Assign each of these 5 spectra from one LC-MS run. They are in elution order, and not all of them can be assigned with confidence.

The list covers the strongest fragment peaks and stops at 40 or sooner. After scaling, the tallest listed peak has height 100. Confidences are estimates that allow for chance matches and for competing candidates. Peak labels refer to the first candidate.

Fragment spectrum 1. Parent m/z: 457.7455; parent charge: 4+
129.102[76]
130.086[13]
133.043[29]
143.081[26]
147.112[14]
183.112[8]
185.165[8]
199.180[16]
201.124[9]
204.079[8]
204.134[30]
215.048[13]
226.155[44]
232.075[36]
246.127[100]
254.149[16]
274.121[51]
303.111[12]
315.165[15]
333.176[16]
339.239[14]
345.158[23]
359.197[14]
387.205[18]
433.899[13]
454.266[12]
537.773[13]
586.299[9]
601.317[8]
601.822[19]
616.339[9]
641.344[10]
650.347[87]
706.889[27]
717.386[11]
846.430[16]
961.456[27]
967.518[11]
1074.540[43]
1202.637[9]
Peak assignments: y1 +K at 147.112; y2 +G at 204.134; y3 +E at 333.176; y6 +LRD at 717.386; y6++ at 359.197; y7 +E at 846.430; y8 +D at 961.456; y9 +L at 1074.540; y9++ at 537.773; y10 +K at 1202.637; y10++ at 601.822; y11++ +P at 650.347; y11+++ at 433.899; y12++ +L at 706.889; b2 +AA at 143.081; b3 +C[+57.0215] at 303.111; y1-H2O at 129.102; y1-NH3 at 130.086; y3-H2O at 315.165; y11-H2O++ at 641.344; internal AC[+57.0215]-CO at 204.079; internal PK at 226.155; internal AC[+57.0215] at 232.075; internal C[+57.0215]L-CO at 246.127; internal C[+57.0215]L at 274.121; internal LPK at 339.239; internal AC[+57.0215]L at 345.158; internal C[+57.0215]LL at 387.205; internal PKLD at 454.266; immonium C(cam) at 133.043
Interpretation: AAC[+57.0215]LLPKLDELRDEGK
P(correct): 0.99
Calculated monoisotopic mass: 1826.9560 Da | Intensity explained: 88% | Backbone bonds with an ion: 12 of 15 | Order not fixed by the main ion series: L11-D13

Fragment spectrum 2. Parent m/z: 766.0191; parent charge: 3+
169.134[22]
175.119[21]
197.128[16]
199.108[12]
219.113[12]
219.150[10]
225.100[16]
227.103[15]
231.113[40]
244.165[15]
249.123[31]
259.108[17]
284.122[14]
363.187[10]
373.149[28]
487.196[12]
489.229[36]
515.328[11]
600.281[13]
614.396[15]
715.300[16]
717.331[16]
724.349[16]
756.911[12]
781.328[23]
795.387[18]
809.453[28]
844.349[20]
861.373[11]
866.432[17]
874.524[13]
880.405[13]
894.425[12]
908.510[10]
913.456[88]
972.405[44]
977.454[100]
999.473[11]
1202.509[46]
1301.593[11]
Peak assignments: y1 +R at 175.119; y6 at 781.328; y7 +V at 880.405; y8 +P at 977.454; y8++ at 489.229; b4 at 487.196; b5 +L at 600.281; b6 +D at 715.300; b7 +E at 844.349; b8 +Q at 972.405; y6-CH4SO at 717.331; y8-CH4SO at 913.456; b10-H2O at 1202.509; b11-H2O at 1301.593
Interpretation: DSFHLDEQFTVPVEMM[+15.9949]QAR
P(correct): 0.50
Not ruled out: DSFHLDEQFTVPVEM[+15.9949]MQAR (confidence 0.45)
The peaks do not settle the modification site.

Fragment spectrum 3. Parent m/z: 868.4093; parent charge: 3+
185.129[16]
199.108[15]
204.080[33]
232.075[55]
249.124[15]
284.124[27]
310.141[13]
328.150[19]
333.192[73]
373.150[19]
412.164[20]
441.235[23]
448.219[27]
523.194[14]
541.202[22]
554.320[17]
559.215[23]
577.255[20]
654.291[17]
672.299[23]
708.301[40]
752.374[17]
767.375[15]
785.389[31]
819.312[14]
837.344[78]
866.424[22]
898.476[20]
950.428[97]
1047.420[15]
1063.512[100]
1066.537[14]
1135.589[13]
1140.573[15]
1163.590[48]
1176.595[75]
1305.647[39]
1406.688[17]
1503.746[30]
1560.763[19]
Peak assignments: none
Interpretation: no peptide assigned

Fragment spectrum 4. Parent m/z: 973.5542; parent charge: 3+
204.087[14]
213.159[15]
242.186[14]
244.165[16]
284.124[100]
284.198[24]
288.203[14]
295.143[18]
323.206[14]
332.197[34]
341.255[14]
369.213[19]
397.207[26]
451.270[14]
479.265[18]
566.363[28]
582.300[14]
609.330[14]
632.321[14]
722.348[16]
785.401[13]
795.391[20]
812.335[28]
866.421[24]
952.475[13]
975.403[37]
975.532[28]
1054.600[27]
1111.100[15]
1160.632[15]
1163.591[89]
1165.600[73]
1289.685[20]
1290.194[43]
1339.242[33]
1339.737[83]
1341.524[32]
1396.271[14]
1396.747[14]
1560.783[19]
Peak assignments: y6 at 632.321; y10 at 1054.600; y23++ at 1289.685; y24++ +V at 1339.242; b2 +KI at 242.186; b3 +V at 341.255; y23++ 13C at 1290.194; y24++ 13C at 1339.737
Interpretation: KIVGAMVQIITYRDYLPLVLGPTAMR
P(correct): 0.60

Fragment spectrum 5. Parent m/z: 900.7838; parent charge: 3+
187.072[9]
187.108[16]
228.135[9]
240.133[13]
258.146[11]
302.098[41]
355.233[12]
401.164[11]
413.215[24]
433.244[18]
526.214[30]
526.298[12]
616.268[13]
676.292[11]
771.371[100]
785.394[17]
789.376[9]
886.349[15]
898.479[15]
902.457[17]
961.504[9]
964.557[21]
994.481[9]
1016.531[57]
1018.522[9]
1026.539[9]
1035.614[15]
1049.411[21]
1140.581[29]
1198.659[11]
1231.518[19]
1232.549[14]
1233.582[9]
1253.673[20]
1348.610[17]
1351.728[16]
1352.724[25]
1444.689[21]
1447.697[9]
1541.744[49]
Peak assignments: y8 at 1016.531; y12 at 1444.689; y13 +P at 1541.744; y13++ at 771.371; b2 +DA at 187.072; b3 +D at 302.098; b4 +V at 401.164; b6 +QF at 676.292; b7 +L at 789.376; y7-NH3 at 902.457; internal SV at 187.108; internal VQ at 228.135; internal ASV-H2O at 240.133; internal ASV at 258.146; internal PPDTD at 526.214
Interpretation: DADVQFLASVLPPDTDPAFFEHLR
P(correct): 0.90
Calculated monoisotopic mass: 2699.3231 Da | Intensity explained: 51% | Backbone bonds with an ion: 8 of 23 | Order not fixed by the main ion series: D1-A2, Q5-F6, A8-L11, P13-D16, P17-R24

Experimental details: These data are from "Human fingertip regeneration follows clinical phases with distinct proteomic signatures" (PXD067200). The origin of the sample is Homo sapiens. Human fingertip amputations were treated with a silicone finger cap with a reservoir from which wound fluid was collected at regular intervals during regeneration. Wound fluid proteomes were profiled by gel-based LC-MS/MS to characterize four clinically defined regeneration phases (coagulation, hypergranulation, proliferation, epithelialization). Each wound fluid sample was separated on a gel and cut into several regions that were measured separately. Wound fluid proteins separated by gel; gel regions excised, reduced, alkylated, in-gel trypsin digested; retention time peptide standards spiked; nano-LC with trap column, 90 min gradient; Q Exactive HF data-dependent acquisition, label-free. Experimental condition: material: wound fluid; clinical group: fingertip amputation wound; treatment: silicone finger cap. Cleavage enzyme: trypsin. The spectra were recorded on Q Exactive HF.